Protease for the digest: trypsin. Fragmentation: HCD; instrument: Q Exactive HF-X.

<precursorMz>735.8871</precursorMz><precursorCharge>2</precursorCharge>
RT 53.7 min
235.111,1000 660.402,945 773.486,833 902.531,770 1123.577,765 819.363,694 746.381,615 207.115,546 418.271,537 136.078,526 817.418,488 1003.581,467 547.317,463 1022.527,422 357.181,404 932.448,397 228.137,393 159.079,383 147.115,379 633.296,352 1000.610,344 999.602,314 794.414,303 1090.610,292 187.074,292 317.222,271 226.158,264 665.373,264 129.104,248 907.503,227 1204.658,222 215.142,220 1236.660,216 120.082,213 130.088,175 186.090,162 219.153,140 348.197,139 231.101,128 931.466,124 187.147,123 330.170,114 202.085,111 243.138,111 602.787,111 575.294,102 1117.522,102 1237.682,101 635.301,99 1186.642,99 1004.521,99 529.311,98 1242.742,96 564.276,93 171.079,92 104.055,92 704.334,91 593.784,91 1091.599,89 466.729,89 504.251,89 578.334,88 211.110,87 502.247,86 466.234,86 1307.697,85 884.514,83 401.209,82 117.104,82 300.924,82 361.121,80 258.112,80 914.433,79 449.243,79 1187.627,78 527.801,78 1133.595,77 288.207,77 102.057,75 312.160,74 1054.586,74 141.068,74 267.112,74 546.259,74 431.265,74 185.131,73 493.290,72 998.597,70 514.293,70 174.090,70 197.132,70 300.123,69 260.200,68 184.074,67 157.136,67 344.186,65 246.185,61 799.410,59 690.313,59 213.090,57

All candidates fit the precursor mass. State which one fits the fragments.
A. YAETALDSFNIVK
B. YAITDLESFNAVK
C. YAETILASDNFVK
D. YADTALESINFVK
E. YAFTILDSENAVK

Candidate B: YAITDLESFNAVK. b and y ions matched: 5 for A, 16 for B, 5 for C, 6 for D and 7 for E.

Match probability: 0.99
Peak labels: immonium E (102.06), immonium F (120.08), y1-18 (129.10), y1-17 (130.09), immonium Y (136.08), y1 (147.12), a2 (207.12), b2 (235.11), y2 (246.19), int ITD-18 (312.16), y3 (317.22), int ITD (330.17), b3 (348.20), int AITD (401.21), y4 (431.27), b4 (449.24), b5-18 (546.26), b5 (564.28), y5 (578.33), y6 (665.37), y7 (794.41), y8 (907.50), y9-18 (1004.52), y9 (1022.53), y10 (1123.58), y11 (1236.66), y12 (1307.70)
Probably mixed in: DAPKYDELANSTEILETGIK, 3+, precursor 736.38. Ions: b2 (187.07), y2 (260.20), y4 (418.27), y5 (547.32), b5 (575.29), y6 (660.40), b6 (690.31), y7 (773.49), b7 (819.36), y8 (902.53), b8 (932.45), y9 (1003.58), y10 (1090.61), y11 (1204.66)